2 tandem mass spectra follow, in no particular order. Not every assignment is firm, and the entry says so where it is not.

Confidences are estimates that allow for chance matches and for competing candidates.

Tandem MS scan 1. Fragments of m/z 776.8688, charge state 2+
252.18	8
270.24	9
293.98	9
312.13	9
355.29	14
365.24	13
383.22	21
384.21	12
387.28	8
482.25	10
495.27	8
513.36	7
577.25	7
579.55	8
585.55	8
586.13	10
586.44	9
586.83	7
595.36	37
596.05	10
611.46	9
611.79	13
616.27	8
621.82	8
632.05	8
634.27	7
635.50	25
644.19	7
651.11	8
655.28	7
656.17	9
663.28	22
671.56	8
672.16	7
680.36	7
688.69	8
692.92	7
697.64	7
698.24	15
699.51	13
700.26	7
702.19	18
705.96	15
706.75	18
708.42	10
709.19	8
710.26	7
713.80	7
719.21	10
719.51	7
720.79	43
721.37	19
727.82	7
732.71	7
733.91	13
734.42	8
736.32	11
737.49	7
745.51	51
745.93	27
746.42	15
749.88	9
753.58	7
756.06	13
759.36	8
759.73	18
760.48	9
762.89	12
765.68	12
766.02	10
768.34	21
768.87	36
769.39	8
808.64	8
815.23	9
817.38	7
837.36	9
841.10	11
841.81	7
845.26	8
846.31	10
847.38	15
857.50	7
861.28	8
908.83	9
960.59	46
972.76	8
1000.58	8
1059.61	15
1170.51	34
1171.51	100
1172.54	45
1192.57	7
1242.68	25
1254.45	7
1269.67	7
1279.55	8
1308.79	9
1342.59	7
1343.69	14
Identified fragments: y6 at 698.24, y7 +F at 845.26, y10 +PDL at 1170.51, y12 +TA at 1342.59, y13++ +P at 720.79, b3 +LPT at 312.13, b4 +A at 383.22, b6 +PD at 595.36, b7 +L at 708.42, b4-H2O at 365.24, b6-H2O at 577.25, b8-H2O at 837.36, a4 at 355.29, y2 or b3-H2O at 293.98
Sequence: LPTAPDLFGSMEM[+15.9949]K (0.50) / LPTAPDLFGSM[+15.9949]EMK (0.50)

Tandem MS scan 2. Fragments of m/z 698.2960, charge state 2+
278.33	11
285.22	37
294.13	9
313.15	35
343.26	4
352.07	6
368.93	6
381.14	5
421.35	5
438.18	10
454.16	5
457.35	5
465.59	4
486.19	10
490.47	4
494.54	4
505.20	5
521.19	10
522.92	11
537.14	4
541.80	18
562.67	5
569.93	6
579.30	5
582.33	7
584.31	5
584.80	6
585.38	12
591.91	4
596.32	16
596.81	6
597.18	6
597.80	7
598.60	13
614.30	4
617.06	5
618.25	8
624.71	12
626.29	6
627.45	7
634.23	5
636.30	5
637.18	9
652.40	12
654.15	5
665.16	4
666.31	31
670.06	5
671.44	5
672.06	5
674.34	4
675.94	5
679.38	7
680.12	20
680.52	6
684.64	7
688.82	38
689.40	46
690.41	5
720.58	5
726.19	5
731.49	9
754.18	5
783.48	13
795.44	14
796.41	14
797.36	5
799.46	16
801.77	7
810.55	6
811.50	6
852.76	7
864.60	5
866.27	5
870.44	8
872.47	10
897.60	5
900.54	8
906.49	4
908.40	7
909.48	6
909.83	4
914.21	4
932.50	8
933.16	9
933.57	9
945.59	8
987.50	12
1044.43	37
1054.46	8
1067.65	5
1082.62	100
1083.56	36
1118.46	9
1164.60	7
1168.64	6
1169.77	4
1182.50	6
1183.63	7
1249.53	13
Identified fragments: y2 +MK at 278.33, y5 +M[+15.9949]NI at 652.40, y6 +M[+15.9949] at 799.46, y8 +GM at 987.50, y9 +G at 1044.43, y9++ at 522.92, y10++ +F at 596.32, b10 at 1118.46, b11 +M at 1249.53, b6-H2O at 579.30, p-H2O++ at 689.40
Sequence: FGFGGMM[+15.9949]M[+15.9949]NIMK (0.75) / FGFGGMM[+15.9949]MNIM[+15.9949]K (0.15) / FGFGGM[+15.9949]MM[+15.9949]NIMK (0.05)

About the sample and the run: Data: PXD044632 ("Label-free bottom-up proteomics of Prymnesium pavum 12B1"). The biological material was derived from Prymnesium parvum. Experimental condition: strain: 12B1; material: lyophilized cell pellet; extract: tryptic peptides (urea/SDS lysate). The proteins were cleaved with trypsin. Which instrument and fragmentation? Orbitrap Fusion and CID. Fragment masses are of low resolution, good to about 0.5 m/z.